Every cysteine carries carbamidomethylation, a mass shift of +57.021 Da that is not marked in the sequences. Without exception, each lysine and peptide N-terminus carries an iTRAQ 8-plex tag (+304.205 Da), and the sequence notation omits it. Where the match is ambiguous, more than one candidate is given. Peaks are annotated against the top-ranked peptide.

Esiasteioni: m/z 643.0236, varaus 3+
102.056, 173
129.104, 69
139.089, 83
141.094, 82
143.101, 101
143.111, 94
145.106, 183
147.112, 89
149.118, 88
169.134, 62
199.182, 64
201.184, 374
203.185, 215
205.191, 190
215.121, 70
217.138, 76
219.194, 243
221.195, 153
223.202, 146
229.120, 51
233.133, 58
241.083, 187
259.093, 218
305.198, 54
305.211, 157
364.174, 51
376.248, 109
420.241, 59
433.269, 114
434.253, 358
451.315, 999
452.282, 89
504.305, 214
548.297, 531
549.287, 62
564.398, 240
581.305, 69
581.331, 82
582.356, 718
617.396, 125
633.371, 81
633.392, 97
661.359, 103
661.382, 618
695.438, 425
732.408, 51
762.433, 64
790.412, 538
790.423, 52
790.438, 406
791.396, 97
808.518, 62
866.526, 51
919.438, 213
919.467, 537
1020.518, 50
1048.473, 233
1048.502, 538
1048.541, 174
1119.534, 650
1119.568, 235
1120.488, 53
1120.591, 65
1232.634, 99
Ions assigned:
mz,ion
451.315,y1
582.356,y2
695.438,y3
808.518,y4
434.253,b1
548.297,b2
661.382,b3
790.423,b4
919.467,b5
1048.502,b6
1119.534,b7
1232.634,b8
633.392,a3
259.093,int EE
305.211,whole tag
Leading candidate: ENLEEEAIIMK - 0.99
Modifications: only the fixed ones; Molecular formula: C70[13C]14H143N19[15N]2O27S; Monoisotopic mass: 1926.0593 Da; Precursor error: -5.4 ppm; Share of listed intensity explained: 48%; Bonds covered: 10 of 10; Protein's organism: Felis catus; Residues whose order the peaks leave open: none

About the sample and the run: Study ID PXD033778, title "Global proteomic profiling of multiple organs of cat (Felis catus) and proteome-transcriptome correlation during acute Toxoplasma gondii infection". The sample comes from Felis catus. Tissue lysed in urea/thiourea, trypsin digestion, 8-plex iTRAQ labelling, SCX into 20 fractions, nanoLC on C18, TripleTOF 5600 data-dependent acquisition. Sample conditions: time: 7 days post-infection. Digestion enzyme: trypsin. These spectra were measured on TripleTOF 5600.